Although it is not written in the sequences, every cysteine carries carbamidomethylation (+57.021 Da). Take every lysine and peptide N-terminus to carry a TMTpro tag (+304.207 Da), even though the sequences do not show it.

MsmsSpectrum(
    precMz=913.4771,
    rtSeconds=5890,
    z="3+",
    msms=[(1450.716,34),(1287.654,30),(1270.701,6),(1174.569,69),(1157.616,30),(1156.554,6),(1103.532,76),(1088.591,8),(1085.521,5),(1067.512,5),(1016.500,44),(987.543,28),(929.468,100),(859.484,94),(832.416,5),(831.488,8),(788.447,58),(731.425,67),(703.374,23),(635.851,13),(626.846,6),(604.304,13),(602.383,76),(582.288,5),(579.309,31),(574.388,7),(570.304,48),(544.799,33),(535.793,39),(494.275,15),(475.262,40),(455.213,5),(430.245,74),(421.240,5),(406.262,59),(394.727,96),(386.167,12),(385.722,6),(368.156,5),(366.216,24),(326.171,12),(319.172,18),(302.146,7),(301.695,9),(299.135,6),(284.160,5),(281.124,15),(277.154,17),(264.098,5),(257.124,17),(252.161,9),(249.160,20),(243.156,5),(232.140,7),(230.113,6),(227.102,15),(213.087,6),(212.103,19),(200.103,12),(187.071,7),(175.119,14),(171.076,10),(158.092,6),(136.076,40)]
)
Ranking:
* TPVEGAQTSIYLASSPEVEGVSGR - almost certain
Modifications: only the fixed ones; Calculated mass: 2737.4095 Da; Precursor error: -0.0 ppm; Matched intensity: 71%; Bonds covered: 20 of 23; Species: Homo sapiens; Observed mass: 2737.409 Da; Residues the ladder does not order: P2-V3, S9-I10, G20-V21
Peak identities: 136.076 -> Y immonium, 158.092 -> y1-NH3, 175.119 -> y1, 187.071 -> internal EG, 200.103 -> internal AQ, 212.103 -> internal QT-H2O, 227.102 -> internal PE, 230.113 -> internal QT, 232.140 -> y2, 249.160 -> internal IY-CO, 257.124 -> internal GAQ, 277.154 -> internal IY, 302.146 -> y3-NH3, 319.172 -> y3, 326.171 -> internal PVE, 386.167 -> internal EGAQ, 406.262 -> b1, 455.213 -> internal PEVE, 475.262 -> y5, 574.388 -> a3, 582.288 -> internal PVEGAQ, 602.383 -> b3, 604.304 -> y6, 703.374 -> y7, 731.425 -> b4, 788.447 -> b5, 831.488 -> a6, 832.416 -> y8, 859.484 -> b6, 929.468 -> y9, 987.543 -> b7, 1016.500 -> y10, 1085.521 -> y11-H2O, 1088.591 -> b8, 1103.532 -> y11, 1156.554 -> y12-H2O, 1157.616 -> b9-H2O, 1174.569 -> y12, 1270.701 -> b10-H2O, 1287.654 -> y13, 1450.716 -> y14

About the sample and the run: organism=Homo sapiens. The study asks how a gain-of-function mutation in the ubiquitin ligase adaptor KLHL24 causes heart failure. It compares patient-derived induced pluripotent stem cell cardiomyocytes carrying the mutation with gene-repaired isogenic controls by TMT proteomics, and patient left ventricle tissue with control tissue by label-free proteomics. The peptides result from digestion with trypsin. The fragmentation method was HCD, and the measurements were made on Orbitrap Exploris 480.